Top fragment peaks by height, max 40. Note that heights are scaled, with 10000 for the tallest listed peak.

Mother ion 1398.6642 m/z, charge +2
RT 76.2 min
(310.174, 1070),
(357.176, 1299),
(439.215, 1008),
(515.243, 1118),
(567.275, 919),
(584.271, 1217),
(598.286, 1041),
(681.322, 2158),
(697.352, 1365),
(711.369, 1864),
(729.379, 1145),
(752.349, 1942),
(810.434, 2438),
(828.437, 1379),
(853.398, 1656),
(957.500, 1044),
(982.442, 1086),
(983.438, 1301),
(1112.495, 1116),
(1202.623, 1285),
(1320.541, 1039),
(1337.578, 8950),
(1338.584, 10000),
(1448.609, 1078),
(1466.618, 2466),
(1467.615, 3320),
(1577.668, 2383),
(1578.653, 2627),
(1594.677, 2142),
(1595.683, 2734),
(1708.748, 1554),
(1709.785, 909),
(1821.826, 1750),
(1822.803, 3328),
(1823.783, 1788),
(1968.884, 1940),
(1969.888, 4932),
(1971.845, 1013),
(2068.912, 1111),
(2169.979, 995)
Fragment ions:
y11+i	1338.584
y11	1337.578
y12+i	1467.615
y13+i	1595.683
y12	1466.618
b9-H2O	810.434
y13-NH3	1577.668
y5	681.322
y13	1594.677
y6	752.349
y16	1968.884
b8-H2O	711.369
y15	1821.826
y7	853.398
b9	828.437
y8+i	983.438
int(LGAD)	357.176
b12	1202.623
b8	729.379
y8	982.442
y12-H2O	1448.609
y2	310.174
b10-H2O	957.500
y11-NH3	1320.541
y3	439.215
y4	567.275
Proposed peptide: LLGADSATVFNIQEPEEETANQEYK (prob. 99%)
Modified residues: none
Intensity explained: 71%
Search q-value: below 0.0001
Protein match: Palladin (PALLD, Q8WX93)
Protein positions: 936-960
Order not shown by the fragments: L1-T8, N11-I12, P15-E17, Y24-K25

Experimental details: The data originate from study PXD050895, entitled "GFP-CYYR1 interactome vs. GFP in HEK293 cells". Taxonomy: Homo sapiens. Recorded for this sample: strain: HEK293; material: cell lysate; extract: GFP-Trap affinity pull-down. Proteins were subjected to digestion with trypsin. Which instrument and fragmentation? Q Exactive HF-X and HCD.